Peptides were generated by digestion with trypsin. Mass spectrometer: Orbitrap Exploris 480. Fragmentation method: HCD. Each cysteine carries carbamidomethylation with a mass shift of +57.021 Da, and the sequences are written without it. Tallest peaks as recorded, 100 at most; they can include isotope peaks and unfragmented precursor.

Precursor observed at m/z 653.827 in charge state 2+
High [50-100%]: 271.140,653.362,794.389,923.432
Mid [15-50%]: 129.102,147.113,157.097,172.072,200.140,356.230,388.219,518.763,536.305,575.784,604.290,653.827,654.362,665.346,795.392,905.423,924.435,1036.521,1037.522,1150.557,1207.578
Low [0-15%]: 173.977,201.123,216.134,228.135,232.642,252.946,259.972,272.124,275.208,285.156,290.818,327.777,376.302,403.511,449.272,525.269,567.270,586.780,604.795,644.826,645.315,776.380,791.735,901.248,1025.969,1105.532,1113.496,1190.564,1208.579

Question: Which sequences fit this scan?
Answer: VGNLEEESSSKK - high

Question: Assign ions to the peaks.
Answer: 923.432 is y8; 271.140 is b3; 794.389 is y7; 1036.521 is y9; 653.827 is parent++; 604.290 is y11++; 129.102 is a2; 665.346 is y6; 1207.578 is y11; 536.305 is y5; 905.423 is y8-H2O; 924.435 is y8 M+1; 200.140 is int NL-CO; 518.763 is y9++; 795.392 is y7 M+1; 157.097 is b2; 172.072 is int GN; 575.784 is y10++; 1150.557 is y10; 1037.522 is y9 M+1; 147.113 is y1; 1208.579 is y11 M+1; 645.315 is parent-NH3++; 776.380 is y7-H2O; 1190.564 is y11-NH3; 644.826 is parent-H2O++; 285.156 is int GNL; 449.272 is y4; 228.135 is int NL; 567.270 is y10-NH3++; 604.795 is y11++ M+1; 216.134 is int SK; 275.208 is y2

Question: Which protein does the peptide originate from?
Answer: SWI/SNF-related matrix-associated actin-dependent regulator of chromatin subfamily E member 1-like isoform X1 (LOC113500358, A0A7E5W8B8), residues 227 to 238.

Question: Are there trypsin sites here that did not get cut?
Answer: Yes: after K11 (1 in all).

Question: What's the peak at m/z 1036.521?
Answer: m/z 1036.521 represents y9, namely the last 9 residues (LEEESSSKK), charge 1+.

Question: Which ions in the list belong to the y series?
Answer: y1, y2, y4, y5, y6, y7, y8, y9, y10 and y11.